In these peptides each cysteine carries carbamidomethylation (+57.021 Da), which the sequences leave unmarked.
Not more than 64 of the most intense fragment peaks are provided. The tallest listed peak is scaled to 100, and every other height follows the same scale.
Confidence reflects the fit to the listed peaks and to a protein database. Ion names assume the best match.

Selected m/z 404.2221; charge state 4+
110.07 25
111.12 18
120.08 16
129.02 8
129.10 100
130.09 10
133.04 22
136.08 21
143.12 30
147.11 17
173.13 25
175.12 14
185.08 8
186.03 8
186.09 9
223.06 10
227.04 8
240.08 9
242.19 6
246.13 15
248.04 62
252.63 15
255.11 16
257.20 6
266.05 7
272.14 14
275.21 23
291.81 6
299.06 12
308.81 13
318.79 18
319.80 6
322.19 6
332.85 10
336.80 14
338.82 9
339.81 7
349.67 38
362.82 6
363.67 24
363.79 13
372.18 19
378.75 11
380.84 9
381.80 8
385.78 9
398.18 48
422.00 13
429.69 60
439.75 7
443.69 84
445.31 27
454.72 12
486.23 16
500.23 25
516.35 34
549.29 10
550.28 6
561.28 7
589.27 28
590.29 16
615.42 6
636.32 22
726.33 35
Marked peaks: 110.07: immonium H | 129.10: y1-H2O | 130.09: y1-NH3 | 133.04: immonium C(cam) | 136.08: immonium Y | 147.11: y1 | 255.11: b2-NH3 | 257.20: y2-H2O | 272.14: b2 | 275.21: y2 | 363.67: b6++ | 443.69: b7++ | 445.31: y4 | 500.23: b8++ | 516.35: y5 | 589.27: b5 | 615.42: y6 | 726.33: b6
Rank 1: DRPYGHCLVAGLKK
Confidence: almost certain, 99%
Elemental formula: C71H116N22O19S
Mass error: +5.3 ppm
Cleavages seen: 9 of 13
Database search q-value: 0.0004
Order not fixed by the main ion series: D1-R2, P3-G5, G11-L12

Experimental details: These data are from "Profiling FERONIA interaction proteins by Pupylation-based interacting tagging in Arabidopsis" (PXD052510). Species sampled: Arabidopsis thaliana. Proteins were digested with trypsin. Spectra were acquired by HCD fragmentation; the instrument was Orbitrap Fusion Lumos.